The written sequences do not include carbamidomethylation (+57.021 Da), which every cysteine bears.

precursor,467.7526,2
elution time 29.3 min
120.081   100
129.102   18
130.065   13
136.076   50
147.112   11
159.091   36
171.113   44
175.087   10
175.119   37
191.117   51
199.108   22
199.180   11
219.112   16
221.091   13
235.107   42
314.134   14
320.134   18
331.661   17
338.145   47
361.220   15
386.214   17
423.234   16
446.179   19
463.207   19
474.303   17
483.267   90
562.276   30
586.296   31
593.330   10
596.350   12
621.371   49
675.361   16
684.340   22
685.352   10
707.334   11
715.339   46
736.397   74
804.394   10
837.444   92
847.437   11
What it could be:
1. PTDFLSVR | very high
Modifications: none
Elemental formula: C42H67N11O13
Monoisotopic mass: 933.4920 Da
Mass error: -1.4 ppm
Matched intensity: 39%
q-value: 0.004
Source protein: Photosystem I iron-sulfur center (psaC, P62090)
Location: 59-66
Cleavage: one end was not made by the enzyme
Residues the ladder does not order: S6-V7
Fragment ions:
120.08 → imm(F)
171.11 → a2
175.12 → y1
199.11 → b2
314.13 → b3
361.22 → y3
474.30 → y4
621.37 → y5
736.40 → y6
837.44 → y7

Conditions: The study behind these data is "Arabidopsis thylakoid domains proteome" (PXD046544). Organism of origin: Arabidopsis thaliana. The study maps the protein composition of thylakoid membrane domains (grana, grana margins or connecting domain, curvature, stroma lamellae) in Arabidopsis. Thylakoids were fractionated by digitonin solubilisation and differential centrifugation, and fractions were analysed by shotgun proteomics. The two runs here are a grana and a stroma lamellae fraction. Digestion enzyme: trypsin. The instrument in this experiment was Q Exactive; ions were fragmented by HCD.